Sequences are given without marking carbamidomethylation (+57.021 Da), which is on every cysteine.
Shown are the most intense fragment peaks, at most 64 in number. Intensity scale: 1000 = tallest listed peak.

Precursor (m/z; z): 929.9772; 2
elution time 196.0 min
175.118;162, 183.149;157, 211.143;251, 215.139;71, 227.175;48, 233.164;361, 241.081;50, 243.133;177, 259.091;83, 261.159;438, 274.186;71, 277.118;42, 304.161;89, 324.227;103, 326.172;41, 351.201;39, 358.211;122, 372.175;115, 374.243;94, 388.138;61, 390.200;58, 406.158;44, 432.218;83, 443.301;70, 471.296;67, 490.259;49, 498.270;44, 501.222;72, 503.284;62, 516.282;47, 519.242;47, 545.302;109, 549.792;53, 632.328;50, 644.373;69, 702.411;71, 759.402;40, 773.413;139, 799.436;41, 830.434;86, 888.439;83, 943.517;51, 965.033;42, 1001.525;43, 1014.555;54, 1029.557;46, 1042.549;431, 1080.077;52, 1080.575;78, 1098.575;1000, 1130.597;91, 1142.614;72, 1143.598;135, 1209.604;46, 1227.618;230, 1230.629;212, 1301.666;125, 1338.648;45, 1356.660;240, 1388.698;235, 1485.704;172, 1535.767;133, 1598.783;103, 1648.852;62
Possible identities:
1. FLLEEEPLDEVLQER | 99%
Modifications: none | Theoretical neutral mass: 1857.9360 Da | Precursor mass error: +2.1 ppm | Bond coverage: 13 of 14 | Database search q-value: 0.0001 | Order not shown by the fragments: F1-L2
Identified fragments: y1 175.118 | internal LE-28 215.139 | internal LL 227.175 | a2 233.164 | internal EE-18 241.081 | internal LE 243.133 | internal EE 259.091 | b2 261.159 | y2 304.161 | internal PLD 326.172 | internal LEE 372.175 | b3 374.243 | y3 432.218 | b4 503.284 | y4 545.302 | y9^2 549.792 | b5 632.328 | y5 644.373 | y6 773.413 | y7 888.439 | y8 1001.525 | y9-18 1080.575 | y9 1098.575 | y10-18 1209.604 | y10 1227.618 | y11-18 1338.648 | y11 1356.660 | y12 1485.704 | y13 1598.783
Probably mixed in: LPLFSASTPQDVLSEVR, 2+, precursor 930.00. Ions: b2 211.143 | y2 274.186 | b3 324.227 | b4 471.296 | y4 490.259 | y6 702.411 | b10 1042.549 | y10 1143.598 | y11 1230.629 | y12 1301.666 | y13 1388.698 | y14 1535.767 | y15 1648.852

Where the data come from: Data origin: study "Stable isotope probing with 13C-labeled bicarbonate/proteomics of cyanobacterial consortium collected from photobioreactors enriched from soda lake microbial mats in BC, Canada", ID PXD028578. Protease: trypsin. Instrument and fragmentation method: Q Exactive, HCD.